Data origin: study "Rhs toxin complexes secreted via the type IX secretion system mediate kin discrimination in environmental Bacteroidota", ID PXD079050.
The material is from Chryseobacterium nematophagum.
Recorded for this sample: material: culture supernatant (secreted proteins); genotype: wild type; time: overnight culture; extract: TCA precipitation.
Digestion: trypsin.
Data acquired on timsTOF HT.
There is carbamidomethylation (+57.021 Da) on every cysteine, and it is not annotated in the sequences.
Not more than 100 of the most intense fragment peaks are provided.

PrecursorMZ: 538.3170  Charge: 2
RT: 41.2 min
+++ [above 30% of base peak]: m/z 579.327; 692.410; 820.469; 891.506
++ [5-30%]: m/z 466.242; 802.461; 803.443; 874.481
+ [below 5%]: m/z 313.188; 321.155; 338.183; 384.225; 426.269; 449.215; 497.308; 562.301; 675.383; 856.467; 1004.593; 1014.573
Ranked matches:
  AIAQLLQYR	0.99
Mods: none
Chemical formula: C49H82N14O13
Calculated mass: 1074.6186 Da
Mass error: +0.8 ppm
Intensity explained: 97%
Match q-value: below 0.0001
Observed mass: 1074.619 Da
Peak labels:
y2 338.183
y3 466.242
y4 579.327
y5 692.410
y6 820.469
y7 891.506
y8 1004.593
b4 384.225
b5 497.308
y2-17 321.155
y3-17 449.215
y4-17 562.301
y5-17 675.383
y6-17 803.443
y7-17 874.481
internal-IAQ 313.188
internal-IAQL 426.269